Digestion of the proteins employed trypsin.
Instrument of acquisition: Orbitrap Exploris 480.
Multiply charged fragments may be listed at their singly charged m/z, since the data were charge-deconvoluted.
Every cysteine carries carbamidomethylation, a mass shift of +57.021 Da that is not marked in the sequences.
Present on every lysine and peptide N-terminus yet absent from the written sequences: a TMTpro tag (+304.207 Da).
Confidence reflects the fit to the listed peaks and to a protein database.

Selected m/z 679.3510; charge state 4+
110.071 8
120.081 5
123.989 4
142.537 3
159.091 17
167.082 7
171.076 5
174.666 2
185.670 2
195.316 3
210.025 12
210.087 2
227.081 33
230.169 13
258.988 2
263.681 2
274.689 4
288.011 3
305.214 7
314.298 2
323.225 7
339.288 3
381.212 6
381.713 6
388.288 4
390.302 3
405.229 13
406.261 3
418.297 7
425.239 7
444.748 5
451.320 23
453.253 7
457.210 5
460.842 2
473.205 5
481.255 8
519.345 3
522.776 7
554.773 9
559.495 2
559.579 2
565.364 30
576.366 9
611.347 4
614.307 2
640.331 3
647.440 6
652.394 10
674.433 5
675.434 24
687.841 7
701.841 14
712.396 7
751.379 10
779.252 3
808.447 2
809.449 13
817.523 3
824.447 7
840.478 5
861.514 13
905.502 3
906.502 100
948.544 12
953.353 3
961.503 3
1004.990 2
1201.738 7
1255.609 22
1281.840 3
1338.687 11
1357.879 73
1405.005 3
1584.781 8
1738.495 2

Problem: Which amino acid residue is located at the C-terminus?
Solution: That is lysine (K).

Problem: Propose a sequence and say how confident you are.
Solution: IFGSDHM(+15.99)FFVTNGTSTSNK
P(correct): 0.99
Alternatives: none

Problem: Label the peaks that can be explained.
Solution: imm H = 110.071, imm F = 120.081, tag ion = 305.214, a1 = 390.302, b1 = 418.297, y1 = 451.320, b6(2+) = 481.255, b7(2+) = 554.773, b2 = 565.364, y3 = 652.394, b9(2+) = 701.841, b10(2+) = 751.379, b5 = 824.447, y5 = 840.478, b6 = 961.503, b8 = 1255.609, b11-H2O = 1584.781

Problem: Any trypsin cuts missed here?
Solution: Zero.

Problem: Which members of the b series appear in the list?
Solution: b1, b2, b5, b6, b7, b8, b9 and b10.

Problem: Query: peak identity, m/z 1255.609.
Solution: m/z 1255.609 is b8: the first 8 residues (IFGSDHMF), charge 1+.

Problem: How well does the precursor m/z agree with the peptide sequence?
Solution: From the calculated m/z, 679.3490, an error of +3.0 ppm follows.